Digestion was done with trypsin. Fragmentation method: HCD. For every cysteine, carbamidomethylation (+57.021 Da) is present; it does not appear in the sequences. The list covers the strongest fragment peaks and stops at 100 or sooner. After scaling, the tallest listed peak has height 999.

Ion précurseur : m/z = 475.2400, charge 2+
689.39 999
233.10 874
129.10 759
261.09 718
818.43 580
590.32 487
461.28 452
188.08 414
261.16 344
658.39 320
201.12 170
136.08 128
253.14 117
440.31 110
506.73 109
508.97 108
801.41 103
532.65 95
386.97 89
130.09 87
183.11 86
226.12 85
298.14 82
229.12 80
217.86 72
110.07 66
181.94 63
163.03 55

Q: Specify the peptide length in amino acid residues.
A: It contains 8 residues.

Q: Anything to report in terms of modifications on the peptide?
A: No, nothing to report.

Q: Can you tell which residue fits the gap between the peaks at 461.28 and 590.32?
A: The observed gap, 129.04, agrees with the residue mass of glutamate (E), 129.04.

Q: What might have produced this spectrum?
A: MEVESLNK (secure)

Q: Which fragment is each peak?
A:
689.39	y6
233.10	a2
129.10	y1-H2O
261.09	b2
818.43	y7
590.32	y5
461.28	y4
261.16	y2
201.12	internal SL
130.09	y1-NH3
183.11	internal SL-H2O
229.12	internal EV

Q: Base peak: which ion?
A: m/z 689.39: y6, the last 6 residues (VESLNK), charge 1+.

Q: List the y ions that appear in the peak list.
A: y2, y4, y5, y6 and y7.

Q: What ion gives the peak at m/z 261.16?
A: You are looking at y2 at m/z 261.16, which corresponds to the last 2 residues (NK), charge 1+.

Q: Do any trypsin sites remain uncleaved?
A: There are none.